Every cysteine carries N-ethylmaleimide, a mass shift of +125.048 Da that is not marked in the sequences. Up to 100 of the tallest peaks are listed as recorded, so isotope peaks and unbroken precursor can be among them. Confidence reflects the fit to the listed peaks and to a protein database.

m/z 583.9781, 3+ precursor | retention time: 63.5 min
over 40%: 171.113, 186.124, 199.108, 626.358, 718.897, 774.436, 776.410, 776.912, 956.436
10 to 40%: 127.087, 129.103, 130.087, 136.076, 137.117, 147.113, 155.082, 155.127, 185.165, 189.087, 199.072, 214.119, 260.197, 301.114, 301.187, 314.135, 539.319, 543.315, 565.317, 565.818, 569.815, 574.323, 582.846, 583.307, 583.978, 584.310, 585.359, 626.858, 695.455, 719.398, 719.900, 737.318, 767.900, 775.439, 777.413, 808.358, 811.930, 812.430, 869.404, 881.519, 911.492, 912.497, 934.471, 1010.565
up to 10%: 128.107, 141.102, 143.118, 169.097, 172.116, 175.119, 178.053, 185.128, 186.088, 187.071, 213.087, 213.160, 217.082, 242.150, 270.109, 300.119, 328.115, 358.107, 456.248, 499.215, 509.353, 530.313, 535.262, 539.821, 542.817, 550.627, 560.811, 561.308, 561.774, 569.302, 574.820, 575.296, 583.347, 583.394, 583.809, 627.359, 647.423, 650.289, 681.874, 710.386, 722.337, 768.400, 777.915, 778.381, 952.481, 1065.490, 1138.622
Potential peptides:
  (+26.02)-TADGQLQVHPQTTSLK 0.70
Precursor neutral mass: 1748.912 Da
What each peak is: y1-H2O+ 129.103 | y1-NH3+ 130.087 | y1+ 147.113 | a2+ 171.113 | a2+ isotope 172.116 | int GQ 186.088 | int AD 187.071 | int TS 189.087 | b2+ 199.108 | int QL 242.150 | y2+ 260.197 | int DGQ 301.114 | b3+ 314.135 | y8++ 456.248 | b5+ 499.215 | y10-H2O++ 560.811 | y10-H2O++ isotope 561.308 | y10++ 569.815 | p+++ 583.978 | p+++ isotope 584.310 | y11++ 626.358 | y11++ isotope 626.858 | y11++ 2nd isotope 627.359 | y12-NH3++ 681.874 | y13-NH3++ 710.386 | y13++ 718.897 | y13++ isotope 719.398 | y13++ 2nd isotope 719.900 | y14-NH3++ 767.900 | y14-NH3++ isotope 768.400 | y7+ 774.436 | y7+ isotope 775.439 | y14++ 776.410 | y14++ isotope 776.912 | y14++ 2nd isotope 777.413 | y14++ 3rd isotope 777.915 | y15++ 811.930 | y15++ isotope 812.430 | y8+ 911.492 | y8+ isotope 912.497 | y9+ 1010.565 | y10+ 1138.622

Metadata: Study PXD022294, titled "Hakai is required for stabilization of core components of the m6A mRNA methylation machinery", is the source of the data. Taxonomy: Drosophila melanogaster. The sample: strain: S2R+; material: cells; silac mix: Hakai knockdown (heavy) vs lacZ control knockdown (light), forward. Protease used: trypsin. Spectra from Q Exactive Plus, fragmentation method HCD.